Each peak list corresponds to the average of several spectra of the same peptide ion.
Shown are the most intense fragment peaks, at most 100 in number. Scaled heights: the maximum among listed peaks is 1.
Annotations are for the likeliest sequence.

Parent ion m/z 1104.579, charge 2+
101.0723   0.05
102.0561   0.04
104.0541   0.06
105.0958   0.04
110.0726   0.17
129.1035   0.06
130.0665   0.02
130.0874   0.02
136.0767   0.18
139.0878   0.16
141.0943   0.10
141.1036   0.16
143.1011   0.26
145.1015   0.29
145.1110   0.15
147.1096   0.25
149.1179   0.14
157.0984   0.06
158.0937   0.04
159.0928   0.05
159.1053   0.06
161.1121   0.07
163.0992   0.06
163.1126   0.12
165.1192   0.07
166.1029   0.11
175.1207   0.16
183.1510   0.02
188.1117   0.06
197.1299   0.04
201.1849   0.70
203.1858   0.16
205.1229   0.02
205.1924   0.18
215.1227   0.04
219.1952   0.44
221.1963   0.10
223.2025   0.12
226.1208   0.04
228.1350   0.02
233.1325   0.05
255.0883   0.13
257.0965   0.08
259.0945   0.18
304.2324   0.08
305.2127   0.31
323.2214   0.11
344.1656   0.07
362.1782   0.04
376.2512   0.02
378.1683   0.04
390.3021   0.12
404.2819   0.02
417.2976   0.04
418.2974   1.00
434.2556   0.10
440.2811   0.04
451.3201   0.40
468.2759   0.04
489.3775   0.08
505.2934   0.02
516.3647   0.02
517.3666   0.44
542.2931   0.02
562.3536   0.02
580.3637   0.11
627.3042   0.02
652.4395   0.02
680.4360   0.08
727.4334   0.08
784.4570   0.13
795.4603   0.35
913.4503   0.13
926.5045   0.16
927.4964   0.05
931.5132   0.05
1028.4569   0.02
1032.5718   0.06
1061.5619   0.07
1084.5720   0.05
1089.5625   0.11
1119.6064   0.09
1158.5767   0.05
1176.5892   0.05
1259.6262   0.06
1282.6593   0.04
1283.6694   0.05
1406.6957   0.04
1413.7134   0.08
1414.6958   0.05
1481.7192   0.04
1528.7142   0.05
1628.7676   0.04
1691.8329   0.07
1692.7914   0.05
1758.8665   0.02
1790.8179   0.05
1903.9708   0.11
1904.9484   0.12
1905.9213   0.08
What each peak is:
451.3201  y1
580.3637  y2
727.4334  y3
784.4570  y4
931.5132  y5
1032.5718  y6
1119.6064  y7
1282.6593  y8
1413.7134  y9
1528.7142  y10
1691.8329  y11
418.2974  b1
517.3666  b2
680.4360  b3
795.4603  b4
926.5045  b5
1089.5625  b6
1176.5892  b7
1481.7192  b10
1628.7676  b11
562.3536  y2-H2O
1158.5767  b7-H2O
1259.6262  b8-H2O
1406.6957  b9-H2O
390.3021  a1
489.3775  a2
652.4395  a3
1061.5619  a6
378.1683  internal VYD
102.0561  imm E
104.0541  imm M
136.0767  imm Y
305.2127  tag ion
927.4964  b5 isotope
1283.6694  y8 isotope
1414.6958  y9 isotope
Candidate peptides: {"(+304.21)-LVYDMYSTFGFEK(+304.21)": "99%"}
Mods: an iTRAQ 8-plex tag on the N-terminus and an iTRAQ 8-plex tag on K13
Theoretical neutral mass: 2207.1434 Da
Explained intensity: 42%
From protein: Threonine--tRNA ligase (thrS, P0A8M3)
Location: 403-415
Protein's organism: Escherichia coli
Order not fixed by the main ion series: none

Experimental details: The analysed material came from Escherichia coli. Fragmentation used: HCD.